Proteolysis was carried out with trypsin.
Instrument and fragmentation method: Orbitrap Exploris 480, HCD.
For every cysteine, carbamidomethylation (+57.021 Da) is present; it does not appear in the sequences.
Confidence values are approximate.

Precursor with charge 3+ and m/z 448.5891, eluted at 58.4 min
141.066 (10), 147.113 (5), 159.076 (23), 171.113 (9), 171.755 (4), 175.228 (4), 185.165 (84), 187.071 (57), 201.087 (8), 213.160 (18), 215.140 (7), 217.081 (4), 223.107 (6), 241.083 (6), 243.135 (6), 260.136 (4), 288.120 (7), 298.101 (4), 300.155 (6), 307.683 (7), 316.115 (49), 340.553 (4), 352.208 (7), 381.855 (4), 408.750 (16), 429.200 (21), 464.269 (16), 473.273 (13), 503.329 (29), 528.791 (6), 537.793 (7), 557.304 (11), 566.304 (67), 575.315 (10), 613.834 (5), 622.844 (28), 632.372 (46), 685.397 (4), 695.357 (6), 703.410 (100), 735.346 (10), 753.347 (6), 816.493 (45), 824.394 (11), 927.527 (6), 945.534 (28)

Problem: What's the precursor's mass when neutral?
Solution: 1342.745 Da; that is (m/z − 1.00728) times 3.

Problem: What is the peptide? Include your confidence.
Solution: VLGEELAETVRK
Reliability: 99%

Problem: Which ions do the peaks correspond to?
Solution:
147.113  y1
159.076  GE-28 internal
171.113  LG internal
185.165  a2
187.071  GE internal
201.087  AE internal
213.160  b2
215.140  EL-28 internal
243.135  EL internal
298.101  GEE-18 internal
300.155  LGE internal
307.683  y5-18^2+
316.115  GEE internal
352.208  y6^2+
408.750  y7^2+
429.200  LGEE internal
464.269  y8-18^2+
473.273  y8^2+
503.329  y4
528.791  y9-18^2+
537.793  y9^2+
557.304  y10-18^2+
566.304  y10^2+
613.834  y11-18^2+
622.844  y11^2+
632.372  y5
685.397  y6-18
703.410  y6
816.493  y7
927.527  y8-18
945.534  y8

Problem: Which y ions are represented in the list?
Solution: y1, y4, y5, y6, y7, y8, y9, y10 and y11.

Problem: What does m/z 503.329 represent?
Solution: At m/z 503.329 the ion is y4, which denotes the last 4 residues (TVRK), charge 1+.